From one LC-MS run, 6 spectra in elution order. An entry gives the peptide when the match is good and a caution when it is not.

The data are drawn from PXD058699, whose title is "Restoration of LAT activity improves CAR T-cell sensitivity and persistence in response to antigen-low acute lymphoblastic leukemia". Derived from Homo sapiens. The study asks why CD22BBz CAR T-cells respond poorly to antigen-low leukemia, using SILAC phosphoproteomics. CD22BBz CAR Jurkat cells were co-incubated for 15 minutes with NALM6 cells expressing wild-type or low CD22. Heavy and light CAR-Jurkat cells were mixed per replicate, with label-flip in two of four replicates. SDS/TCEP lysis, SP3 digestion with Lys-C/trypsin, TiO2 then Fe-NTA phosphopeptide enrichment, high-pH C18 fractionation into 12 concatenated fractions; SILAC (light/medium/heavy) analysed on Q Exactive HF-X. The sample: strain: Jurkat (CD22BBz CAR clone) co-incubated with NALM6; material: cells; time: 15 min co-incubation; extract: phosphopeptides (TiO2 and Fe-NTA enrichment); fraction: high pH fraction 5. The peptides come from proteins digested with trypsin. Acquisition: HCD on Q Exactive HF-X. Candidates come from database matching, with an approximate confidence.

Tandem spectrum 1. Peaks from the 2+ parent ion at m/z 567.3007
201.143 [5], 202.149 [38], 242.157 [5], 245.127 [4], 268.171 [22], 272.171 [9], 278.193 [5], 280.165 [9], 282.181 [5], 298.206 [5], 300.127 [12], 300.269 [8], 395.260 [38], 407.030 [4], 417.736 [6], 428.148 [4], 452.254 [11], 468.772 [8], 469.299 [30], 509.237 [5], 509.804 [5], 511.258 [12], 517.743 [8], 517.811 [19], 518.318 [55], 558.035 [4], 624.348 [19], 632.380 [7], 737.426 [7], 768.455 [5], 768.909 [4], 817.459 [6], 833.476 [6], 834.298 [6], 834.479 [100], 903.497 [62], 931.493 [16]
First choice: K(+4.03)S(+79.97)PIINESR(+6.02)
Reliability: 99%
Marked peaks:
201.143 [5] "?", 202.149 [38] "b2-98", 242.157 [5] "?", 245.127 [4] "?", 268.171 [22] "y2", 272.171 [9] "?", 278.193 [5] "?", 280.165 [9] "?", 282.181 [5] "?", 298.206 [5] "?", 300.127 [12] "b2", 300.269 [8] "?", 395.260 [38] "?", 407.030 [4] "?", 417.736 [6] "y7(2+)", 428.148 [4] "?", 452.254 [11] "y8-98(2+)", 468.772 [8] "?", 469.299 [30] "?", 509.237 [5] "?", 509.804 [5] "?", 511.258 [12] "y4", 517.743 [8] "?", 517.811 [19] "?", 518.318 [55] "parent-98(2+)", 558.035 [4] "?", 624.348 [19] "y5", 632.380 [7] "?", 737.426 [7] "y6", 768.455 [5] "b7-98", 768.909 [4] "?", 817.459 [6] "y7-17", 833.476 [6] "?", 834.298 [6] "?", 834.479 [100] "y7", 903.497 [62] "y8-98", 931.493 [16] "?"

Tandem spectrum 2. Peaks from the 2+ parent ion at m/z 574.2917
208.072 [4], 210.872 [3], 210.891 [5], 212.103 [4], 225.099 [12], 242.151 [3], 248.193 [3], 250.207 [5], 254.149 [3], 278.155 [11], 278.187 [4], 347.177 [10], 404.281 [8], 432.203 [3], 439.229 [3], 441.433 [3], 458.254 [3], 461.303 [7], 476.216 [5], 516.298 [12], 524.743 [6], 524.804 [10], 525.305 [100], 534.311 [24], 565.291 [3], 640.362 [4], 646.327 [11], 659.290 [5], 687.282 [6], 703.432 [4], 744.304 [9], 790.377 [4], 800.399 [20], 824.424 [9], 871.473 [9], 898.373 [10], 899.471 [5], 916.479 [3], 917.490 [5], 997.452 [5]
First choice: R(+6.02)DS(+79.97)ELGPGVK(+4.03)
Reliability: 99%
Marked peaks:
208.072 [4] "?", 210.872 [3] "?", 210.891 [5] "?", 212.103 [4] "int GPG", 225.099 [12] "?", 242.151 [3] "?", 248.193 [3] "?", 250.207 [5] "y2", 254.149 [3] "int PGV", 278.155 [11] "b2", 278.187 [4] "?", 347.177 [10] "b3-98", 404.281 [8] "y4", 432.203 [3] "?", 439.229 [3] "?", 441.433 [3] "?", 458.254 [3] "?", 461.303 [7] "y5", 476.216 [5] "b4-98", 516.298 [12] "?", 524.743 [6] "?", 524.804 [10] "?", 525.305 [100] "parent-98(2+)", 534.311 [24] "?", 565.291 [3] "parent-18(2+)", 640.362 [4] "?", 646.327 [11] "b6-98", 659.290 [5] "a5", 687.282 [6] "b5", 703.432 [4] "y7", 744.304 [9] "b6", 790.377 [4] "?", 800.399 [20] "b8-98", 824.424 [9] "?", 871.473 [9] "?", 898.373 [10] "b8", 899.471 [5] "b9-98", 916.479 [3] "?", 917.490 [5] "?", 997.452 [5] "b9"

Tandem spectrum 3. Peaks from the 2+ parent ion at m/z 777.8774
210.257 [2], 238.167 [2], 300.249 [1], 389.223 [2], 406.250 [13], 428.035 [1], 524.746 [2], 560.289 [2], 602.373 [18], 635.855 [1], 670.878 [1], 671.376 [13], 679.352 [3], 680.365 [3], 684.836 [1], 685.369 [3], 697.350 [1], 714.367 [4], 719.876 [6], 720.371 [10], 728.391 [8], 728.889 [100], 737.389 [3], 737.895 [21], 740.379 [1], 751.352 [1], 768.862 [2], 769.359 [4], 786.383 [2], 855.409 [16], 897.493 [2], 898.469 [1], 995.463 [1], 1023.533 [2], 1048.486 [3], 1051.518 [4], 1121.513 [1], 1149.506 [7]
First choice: DAGGPR(+6.02)PES(+79.97)PVPAGR(+6.02)
Reliability: 90%
Marked peaks:
210.257 [2] "?", 238.167 [2] "?", 300.249 [1] "?", 389.223 [2] "y4-17", 406.250 [13] "y4", 428.035 [1] "?", 524.746 [2] "?", 560.289 [2] "b6", 602.373 [18] "y6", 635.855 [1] "y13-98(2+)", 670.878 [1] "?", 671.376 [13] "y14-98(2+)", 679.352 [3] "?", 680.365 [3] "?", 684.836 [1] "y13(2+)", 685.369 [3] "?", 697.350 [1] "?", 714.367 [4] "?", 719.876 [6] "?", 720.371 [10] "y14(2+)", 728.391 [8] "?", 728.889 [100] "parent-98(2+)", 737.389 [3] "?", 737.895 [21] "?", 740.379 [1] "?", 751.352 [1] "y7-18", 768.862 [2] "parent-18(2+)", 769.359 [4] "y7", 786.383 [2] "b8", 855.409 [16] "b9-98", 897.493 [2] "y9-98", 898.469 [1] "?", 995.463 [1] "y9", 1023.533 [2] "?", 1048.486 [3] "?", 1051.518 [4] "b11-98", 1121.513 [1] "a11", 1149.506 [7] "b11"

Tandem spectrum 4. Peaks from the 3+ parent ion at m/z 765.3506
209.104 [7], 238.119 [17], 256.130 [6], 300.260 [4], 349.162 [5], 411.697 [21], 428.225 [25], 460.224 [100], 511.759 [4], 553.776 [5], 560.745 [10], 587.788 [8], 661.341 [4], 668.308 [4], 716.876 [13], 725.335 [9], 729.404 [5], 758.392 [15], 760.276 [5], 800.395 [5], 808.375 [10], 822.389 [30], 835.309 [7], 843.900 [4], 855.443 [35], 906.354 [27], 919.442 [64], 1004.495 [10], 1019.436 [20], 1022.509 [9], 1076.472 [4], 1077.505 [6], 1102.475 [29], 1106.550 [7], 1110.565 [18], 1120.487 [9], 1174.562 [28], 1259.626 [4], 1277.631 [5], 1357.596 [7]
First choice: AHAS(+79.97)PFSGALTPSAPPGPEM(+15.99)NR(+6.02)
Reliability: 95%
Marked peaks:
209.104 [7] "b2", 238.119 [17] "int PSA-18", 256.130 [6] "int PSA", 300.260 [4] "?", 349.162 [5] "b4-98", 411.697 [21] "y7(2+)", 428.225 [25] "y8-64(2+)", 460.224 [100] "y8(2+)", 511.759 [4] "b11-98(2+)", 553.776 [5] "?", 560.745 [10] "b11(2+)", 587.788 [8] "y11(2+)", 661.341 [4] "y6-64", 668.308 [4] "y5", 716.876 [13] "?", 725.335 [9] "y6", 729.404 [5] "?", 758.392 [15] "y7-64", 760.276 [5] "b7-18", 800.395 [5] "?", 808.375 [10] "b9-98", 822.389 [30] "y7", 835.309 [7] "b8", 843.900 [4] "?", 855.443 [35] "y8-64", 906.354 [27] "b9", 919.442 [64] "y8", 1004.495 [10] "?", 1019.436 [20] "b10", 1022.509 [9] "b11-98", 1076.472 [4] "?", 1077.505 [6] "y10", 1102.475 [29] "b11-18", 1106.550 [7] "?", 1110.565 [18] "y11-64", 1120.487 [9] "b11", 1174.562 [28] "y11", 1259.626 [4] "?", 1277.631 [5] "b14-98", 1357.596 [7] "b14-18"

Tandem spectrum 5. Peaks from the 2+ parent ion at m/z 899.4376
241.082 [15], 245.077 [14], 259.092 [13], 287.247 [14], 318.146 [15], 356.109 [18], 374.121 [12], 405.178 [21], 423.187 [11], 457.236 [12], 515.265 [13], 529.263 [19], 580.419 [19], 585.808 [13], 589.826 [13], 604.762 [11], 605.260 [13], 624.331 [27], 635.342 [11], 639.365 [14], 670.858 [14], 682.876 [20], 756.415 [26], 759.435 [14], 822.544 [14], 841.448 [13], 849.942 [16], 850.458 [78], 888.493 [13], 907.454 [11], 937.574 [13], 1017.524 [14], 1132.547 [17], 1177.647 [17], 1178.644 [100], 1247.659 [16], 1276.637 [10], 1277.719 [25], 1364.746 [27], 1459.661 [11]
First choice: TSFSVGS(+79.97)DDELGPIR(+6.02)K(+4.03)
Reliability: 90%
Marked peaks:
241.082 [15] "?", 245.077 [14] "int DE", 259.092 [13] "?", 287.247 [14] "?", 318.146 [15] "b3-18", 356.109 [18] "?", 374.121 [12] "?", 405.178 [21] "b4-18", 423.187 [11] "b4", 457.236 [12] "?", 515.265 [13] "?", 529.263 [19] "?", 580.419 [19] "y5", 585.808 [13] "?", 589.826 [13] "y11-98(2+)", 604.762 [11] "?", 605.260 [13] "?", 624.331 [27] "?", 635.342 [11] "?", 639.365 [14] "y12-98(2+)", 670.858 [14] "?", 682.876 [20] "y13-98(2+)", 756.415 [26] "y14-98(2+)", 759.435 [14] "?", 822.544 [14] "y7", 841.448 [13] "?", 849.942 [16] "?", 850.458 [78] "parent-98(2+)", 888.493 [13] "?", 907.454 [11] "?", 937.574 [13] "y8", 1017.524 [14] "?", 1132.547 [17] "?", 1177.647 [17] "?", 1178.644 [100] "y11-98", 1247.659 [16] "?", 1276.637 [10] "y11", 1277.719 [25] "y12-98", 1364.746 [27] "y13-98", 1459.661 [11] "?"

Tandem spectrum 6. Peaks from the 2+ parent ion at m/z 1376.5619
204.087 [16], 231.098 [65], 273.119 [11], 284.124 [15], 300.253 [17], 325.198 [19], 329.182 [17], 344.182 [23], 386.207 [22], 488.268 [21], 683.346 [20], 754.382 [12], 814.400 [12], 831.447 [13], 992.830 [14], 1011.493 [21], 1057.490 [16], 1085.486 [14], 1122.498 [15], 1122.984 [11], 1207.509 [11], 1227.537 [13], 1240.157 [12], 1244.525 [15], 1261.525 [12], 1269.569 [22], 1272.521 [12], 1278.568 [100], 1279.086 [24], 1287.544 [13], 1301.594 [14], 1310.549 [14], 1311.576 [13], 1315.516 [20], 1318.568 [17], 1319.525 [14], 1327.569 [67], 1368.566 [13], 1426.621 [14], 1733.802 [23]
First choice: SLLSHEFQDET(+79.97)DT(+79.97)EEETLYSSK(+4.03)
Reliability: 55%
Alternative assignments: SLLSHEFQDET(+79.97)DTEEET(+79.97)LYSSK(+4.03), probability 20%; SLLSHEFQDETDT(+79.97)EEET(+79.97)LYSSK(+4.03), probability 10%
The peaks do not settle the modification site.
Marked peaks (first sequence):
204.087 [16] "?", 231.098 [65] "?", 273.119 [11] "?", 284.124 [15] "?", 300.253 [17] "?", 325.198 [19] "y3", 329.182 [17] "?", 344.182 [23] "int ETL", 386.207 [22] "?", 488.268 [21] "y4", 683.346 [20] "?", 754.382 [12] "?", 814.400 [12] "b7", 831.447 [13] "y7", 992.830 [14] "?", 1011.493 [21] "?", 1057.490 [16] "b9", 1085.486 [14] "?", 1122.498 [15] "?", 1122.984 [11] "?", 1207.509 [11] "?", 1227.537 [13] "?", 1240.157 [12] "?", 1244.525 [15] "?", 1261.525 [12] "?", 1269.569 [22] "b11-98", 1272.521 [12] "?", 1278.568 [100] "?", 1279.086 [24] "?", 1287.544 [13] "?", 1301.594 [14] "?", 1310.549 [14] "?", 1311.576 [13] "?", 1315.516 [20] "?", 1318.568 [17] "?", 1319.525 [14] "?", 1327.569 [67] "parent-98(2+)", 1368.566 [13] "y11-17", 1426.621 [14] "?", 1733.802 [23] "?"